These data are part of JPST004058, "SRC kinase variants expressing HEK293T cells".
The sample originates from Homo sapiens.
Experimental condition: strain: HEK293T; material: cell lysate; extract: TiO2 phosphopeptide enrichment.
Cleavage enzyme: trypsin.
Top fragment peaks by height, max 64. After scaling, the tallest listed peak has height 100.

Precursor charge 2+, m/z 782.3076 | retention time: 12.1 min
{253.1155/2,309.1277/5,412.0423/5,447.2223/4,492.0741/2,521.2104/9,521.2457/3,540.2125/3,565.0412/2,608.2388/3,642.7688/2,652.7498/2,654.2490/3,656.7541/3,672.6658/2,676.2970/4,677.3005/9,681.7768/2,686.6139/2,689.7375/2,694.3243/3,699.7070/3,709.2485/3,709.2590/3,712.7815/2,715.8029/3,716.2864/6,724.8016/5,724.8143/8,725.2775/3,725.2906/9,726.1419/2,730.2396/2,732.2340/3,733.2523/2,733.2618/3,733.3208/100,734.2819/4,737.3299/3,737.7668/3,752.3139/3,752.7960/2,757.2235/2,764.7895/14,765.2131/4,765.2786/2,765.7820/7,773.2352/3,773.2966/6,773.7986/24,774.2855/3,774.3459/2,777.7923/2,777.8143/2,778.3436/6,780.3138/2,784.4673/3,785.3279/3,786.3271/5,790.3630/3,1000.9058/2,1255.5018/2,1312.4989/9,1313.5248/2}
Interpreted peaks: 447.2223 y4, 1255.5018 y12, 1312.4989 y13, 656.7541 y13^2+, 725.2906 y14^2+, 309.1277 b3, 521.2104 b5, 608.2388 b6, 778.3436 b8, 709.2590 b14^2+, 676.2970 y14-98^2+, 716.2864 y14-18^2+, 733.3208 prec-98^2+, 773.2966 prec-18^2+, 773.7986 prec-17^2+
Call: NHGPDSGIGS(+79.97)DNGEK (0.99)
Modified residues: phosphorylation on S10
Chemical formula: C58H91N20O29P
Theoretical neutral mass: 1562.5998 Da
Matched intensity: 54%
Bond coverage: 8 of 14
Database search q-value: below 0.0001
From protein: Leucine-rich repeat and calponin homology domain-containing protein 2 (LRCH2, Q5VUJ6)
Protein's organism: Homo sapiens
Measured neutral mass: 1562.601 Da
Residues the ladder does not order: P4-D5, G7-I8, G9-D11, N12-E14